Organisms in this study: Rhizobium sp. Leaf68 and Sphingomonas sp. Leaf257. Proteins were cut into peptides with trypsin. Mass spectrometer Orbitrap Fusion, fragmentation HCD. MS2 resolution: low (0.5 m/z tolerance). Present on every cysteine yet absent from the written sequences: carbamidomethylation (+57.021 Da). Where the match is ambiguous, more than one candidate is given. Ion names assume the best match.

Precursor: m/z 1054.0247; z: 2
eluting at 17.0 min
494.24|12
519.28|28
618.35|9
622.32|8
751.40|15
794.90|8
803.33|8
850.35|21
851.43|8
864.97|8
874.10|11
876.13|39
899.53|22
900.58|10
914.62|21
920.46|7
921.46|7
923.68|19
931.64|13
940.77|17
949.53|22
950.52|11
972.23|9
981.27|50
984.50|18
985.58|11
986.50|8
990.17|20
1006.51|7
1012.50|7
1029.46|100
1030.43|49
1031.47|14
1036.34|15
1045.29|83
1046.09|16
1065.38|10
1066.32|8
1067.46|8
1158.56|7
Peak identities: {"y5": 519.28, "y6 +V": 618.35, "y9 +GSH": 899.53, "y12 +GSD": 1158.56, "y17++": 876.13, "b4": 494.24, "b5 +Q": 622.32, "b6 +E": 751.40, "b7 +V": 850.35, "b8 +V": 949.53, "b9 +G": 1006.51, "b15++": 794.90, "b17++ +GT": 874.10, "b18++ +V": 923.68, "b19++ +D": 981.27, "y18-H2O++ or b8-H2O": 931.64, "p-H2O++": 1045.29, "b7 M+1": 851.43, "y9 M+1": 900.58, "b8 M+1": 950.52}
What it could be:
1. VKEHQEVVGSDGSHVGTVDK: 99%
Modified residues: none
Molecular formula: C88H143N27O33
Calculated mass: 2106.0342 Da
Error: +0.3 ppm
Share of listed intensity explained: 53%
Bonds covered: 13 of 19
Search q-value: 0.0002
Neutral mass: 2106.035 Da